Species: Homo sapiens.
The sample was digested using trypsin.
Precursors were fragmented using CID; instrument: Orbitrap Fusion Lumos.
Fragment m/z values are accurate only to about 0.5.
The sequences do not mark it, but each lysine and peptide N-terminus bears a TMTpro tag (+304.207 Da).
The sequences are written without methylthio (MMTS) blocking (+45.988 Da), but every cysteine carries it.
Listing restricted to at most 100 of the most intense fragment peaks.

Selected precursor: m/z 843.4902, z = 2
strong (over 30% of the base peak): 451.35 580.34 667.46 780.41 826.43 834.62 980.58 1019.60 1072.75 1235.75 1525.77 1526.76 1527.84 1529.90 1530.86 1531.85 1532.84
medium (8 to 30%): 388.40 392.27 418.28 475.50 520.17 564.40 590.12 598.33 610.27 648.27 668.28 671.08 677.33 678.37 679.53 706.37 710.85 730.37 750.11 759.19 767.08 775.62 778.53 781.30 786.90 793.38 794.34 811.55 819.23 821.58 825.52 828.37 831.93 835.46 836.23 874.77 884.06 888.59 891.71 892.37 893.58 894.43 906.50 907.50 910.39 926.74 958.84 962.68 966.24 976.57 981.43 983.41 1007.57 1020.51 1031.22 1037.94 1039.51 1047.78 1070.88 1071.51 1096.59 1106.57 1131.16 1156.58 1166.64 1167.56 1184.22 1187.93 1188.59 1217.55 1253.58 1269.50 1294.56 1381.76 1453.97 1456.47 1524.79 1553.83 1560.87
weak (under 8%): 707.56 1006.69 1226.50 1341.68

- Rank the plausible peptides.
    SQWSLLSEK (firm)

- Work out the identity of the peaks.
  834.62 = prec-18^2, 1019.60 = b6, 667.46 = y3, 451.35 = y1, 980.58 = y6, 780.41 = y4, 1235.75 = b8, 580.34 = y2, 906.50 = b5, 793.38 = b4, 706.37 = b3, 1020.51 = b6 isotope, 893.58 = y5, 1106.57 = b7, 392.27 = b1, 781.30 = y4 isotope, 1217.55 = b8-18, 520.17 = b2, 1166.64 = y7, 907.50 = b5 isotope, 888.59 = b5-18, 981.43 = y6 isotope, 1167.56 = y7 isotope, 794.34 = b4 isotope, 668.28 = y3 isotope, 894.43 = y5 isotope, 707.56 = b3 isotope